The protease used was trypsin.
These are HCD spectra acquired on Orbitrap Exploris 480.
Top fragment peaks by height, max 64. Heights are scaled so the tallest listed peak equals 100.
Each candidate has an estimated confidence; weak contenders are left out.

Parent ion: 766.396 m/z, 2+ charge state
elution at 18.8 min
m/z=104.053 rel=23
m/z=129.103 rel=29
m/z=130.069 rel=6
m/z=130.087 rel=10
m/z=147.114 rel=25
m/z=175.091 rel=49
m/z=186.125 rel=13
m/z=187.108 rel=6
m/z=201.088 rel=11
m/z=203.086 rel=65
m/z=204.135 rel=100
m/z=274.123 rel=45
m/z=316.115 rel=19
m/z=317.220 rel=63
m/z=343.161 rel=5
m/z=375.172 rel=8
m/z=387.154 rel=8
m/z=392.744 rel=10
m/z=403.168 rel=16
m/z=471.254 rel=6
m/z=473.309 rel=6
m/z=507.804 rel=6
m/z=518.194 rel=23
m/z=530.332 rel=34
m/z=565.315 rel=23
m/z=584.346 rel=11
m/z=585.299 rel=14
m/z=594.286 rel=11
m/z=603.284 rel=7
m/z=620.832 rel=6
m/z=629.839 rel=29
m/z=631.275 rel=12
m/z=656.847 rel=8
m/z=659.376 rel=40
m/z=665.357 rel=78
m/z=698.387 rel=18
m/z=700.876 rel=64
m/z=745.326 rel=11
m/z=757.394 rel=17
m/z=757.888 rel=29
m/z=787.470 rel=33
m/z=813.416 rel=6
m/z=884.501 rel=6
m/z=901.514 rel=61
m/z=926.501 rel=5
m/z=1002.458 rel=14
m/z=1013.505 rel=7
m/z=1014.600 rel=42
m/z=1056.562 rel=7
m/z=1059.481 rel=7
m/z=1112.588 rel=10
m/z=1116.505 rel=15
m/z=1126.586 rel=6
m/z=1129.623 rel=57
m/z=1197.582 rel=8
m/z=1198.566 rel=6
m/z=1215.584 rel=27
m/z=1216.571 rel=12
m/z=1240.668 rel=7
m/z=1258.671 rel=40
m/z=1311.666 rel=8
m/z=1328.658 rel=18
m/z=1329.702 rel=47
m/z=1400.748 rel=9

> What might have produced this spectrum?
MAAEDLNKEGGVLGK (confidence 99%)

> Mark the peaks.
147.114 is y1, 204.135 is y2, 317.220 is y3, 473.309 is y5, 530.332 is y6, 659.376 is y7, 787.470 is y8, 901.514 is y9, 1014.600 is y10, 507.804 is y10^2+, 1129.623 is y11, 565.315 is y11^2+, 1258.671 is y12, 629.839 is y12^2+, 1329.702 is y13, 665.357 is y13^2+, 1400.748 is y14, 700.876 is y14^2+, 203.086 is b2, 274.123 is b3, 403.168 is b4, 518.194 is b5, 631.275 is b6, 745.326 is b7, 1002.458 is b9, 1059.481 is b10, 1116.505 is b11, 1215.584 is b12, 1328.658 is b13, 129.103 is y1-18, 130.087 is y1-17, 186.125 is y2-18, 187.108 is y2-17, 1240.668 is y12-18, 620.832 is y12-18^2+, 656.847 is y13-17^2+, 175.091 is a2, 375.172 is a4, 603.284 is a6, 757.394 is precursor-18^2+, 757.888 is precursor-17^2+, 201.088 is internal-AE, 316.115 is internal-AED, 343.161 is internal-DLN, 387.154 is internal-AAED, 104.053 is imm(M)

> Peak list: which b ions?
b2, b3, b4, b5, b6, b7, b9, b10, b11, b12 and b13.

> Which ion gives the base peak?
Identity of m/z 204.135: y2 - the last 2 residues (GK), charge 1+.

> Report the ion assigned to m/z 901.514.
The signal at m/z 901.514 corresponds to y9, namely the last 9 residues (NKEGGVLGK), charge 1+.

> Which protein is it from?
Branched-chain amino acid transport system substrate-binding protein (SAMN02745219_00112, A0A1M6ADM6, Desulfofundulus thermosubterraneus), residues 70 to 84.